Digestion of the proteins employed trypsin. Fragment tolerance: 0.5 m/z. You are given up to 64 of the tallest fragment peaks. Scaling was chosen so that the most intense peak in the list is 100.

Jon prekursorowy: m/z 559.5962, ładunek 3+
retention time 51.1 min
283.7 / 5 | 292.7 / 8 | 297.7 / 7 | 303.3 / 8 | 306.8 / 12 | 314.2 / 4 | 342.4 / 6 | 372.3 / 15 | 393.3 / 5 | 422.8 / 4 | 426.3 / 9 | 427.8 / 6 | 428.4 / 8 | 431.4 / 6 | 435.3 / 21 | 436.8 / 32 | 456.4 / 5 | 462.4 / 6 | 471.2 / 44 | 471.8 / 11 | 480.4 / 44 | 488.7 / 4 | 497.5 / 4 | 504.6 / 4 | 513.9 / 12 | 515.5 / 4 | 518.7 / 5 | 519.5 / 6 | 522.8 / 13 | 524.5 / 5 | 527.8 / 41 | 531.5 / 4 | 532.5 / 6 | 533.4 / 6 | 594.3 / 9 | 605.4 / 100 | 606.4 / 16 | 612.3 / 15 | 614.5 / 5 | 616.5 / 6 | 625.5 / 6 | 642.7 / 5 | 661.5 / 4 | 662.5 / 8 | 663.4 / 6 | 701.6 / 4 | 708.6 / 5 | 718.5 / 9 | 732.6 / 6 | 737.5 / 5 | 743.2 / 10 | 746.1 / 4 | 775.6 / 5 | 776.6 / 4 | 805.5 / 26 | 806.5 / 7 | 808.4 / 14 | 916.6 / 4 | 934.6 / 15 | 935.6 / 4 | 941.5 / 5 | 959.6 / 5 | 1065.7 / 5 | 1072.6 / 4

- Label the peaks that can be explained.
  393.3 y_3 | 605.4 y_5 | 303.3 y_5++ | 718.5 y_6 | 805.5 y_7 | 934.6 y_8 | 1065.7 y_9 | 612.3 b_5 | 306.8 b_5++ | 743.2 b_6 | 372.3 b_6++ | 436.8 b_7++ | 480.4 b_8++ | 1072.6 b_9 | 594.3 b_5-H2O | 941.5 b_8-H2O | 471.2 b_8-H2O++ | 527.8 b_9-H2O++ | 606.4 y_5 13C | 806.5 y_7 13C | 935.6 y_8 13C

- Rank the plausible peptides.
  HSHSYMESLPDFVK - almost certain

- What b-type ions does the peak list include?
  b5, b6, b7, b8 and b9.

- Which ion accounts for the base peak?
  mz=605.4; ion=y_5; description=the last 5 residues (PDFVK), charge 1+

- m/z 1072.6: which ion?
  That peak, m/z 1072.6, is b_9: the first 9 residues (HSHSYMESL), charge 1+.